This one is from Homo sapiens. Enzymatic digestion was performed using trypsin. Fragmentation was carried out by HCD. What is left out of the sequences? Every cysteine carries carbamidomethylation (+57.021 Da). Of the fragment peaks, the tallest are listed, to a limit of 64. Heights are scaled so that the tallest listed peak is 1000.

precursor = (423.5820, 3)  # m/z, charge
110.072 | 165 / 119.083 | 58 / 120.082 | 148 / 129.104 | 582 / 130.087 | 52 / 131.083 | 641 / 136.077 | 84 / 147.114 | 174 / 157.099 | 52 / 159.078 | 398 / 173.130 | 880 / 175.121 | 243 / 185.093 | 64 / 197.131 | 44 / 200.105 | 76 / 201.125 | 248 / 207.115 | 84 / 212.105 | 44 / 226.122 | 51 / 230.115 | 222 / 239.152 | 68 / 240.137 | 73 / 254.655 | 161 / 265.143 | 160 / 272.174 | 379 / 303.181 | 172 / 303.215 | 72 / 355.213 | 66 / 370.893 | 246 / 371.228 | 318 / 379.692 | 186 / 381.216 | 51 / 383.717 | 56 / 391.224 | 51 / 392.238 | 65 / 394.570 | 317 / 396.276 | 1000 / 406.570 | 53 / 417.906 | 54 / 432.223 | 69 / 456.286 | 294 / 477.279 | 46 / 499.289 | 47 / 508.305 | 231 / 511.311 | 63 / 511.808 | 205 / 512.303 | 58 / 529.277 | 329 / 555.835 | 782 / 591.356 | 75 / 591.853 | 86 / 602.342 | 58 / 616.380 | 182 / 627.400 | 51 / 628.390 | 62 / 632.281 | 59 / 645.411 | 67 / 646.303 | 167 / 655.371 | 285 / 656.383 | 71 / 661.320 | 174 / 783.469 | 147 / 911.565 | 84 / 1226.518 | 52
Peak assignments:
- y1, 175.121
- y2, 272.174
- y4, 508.305
- y4^2, 254.655
- y5, 655.371
- y6, 783.469
- y6^2, 392.238
- y7, 911.565
- y7^2, 456.286
- y9^2, 555.835
- y9^3, 370.893
- y10^2, 591.356
- y10^3, 394.570
- b2, 159.078
- b3, 230.115
- b9^2, 499.289
- y8-NH3^2, 511.808
- b3-H2O, 212.105
- a2, 131.083
- p-NH3^3, 417.906
- int VP, 197.131
- int AQ, 200.105
- int KFHV, 512.303
- imm H, 110.072
- imm F, 120.082
- y9^3 13C, 371.228
- y10^2 13C, 591.853
Sequences that fit:
1) SAAQKKFHVPR (prob. 99%)
Mods: none; Protein match: Epidermal growth factor receptor kinase substrate 8 (EPS8, Q12929)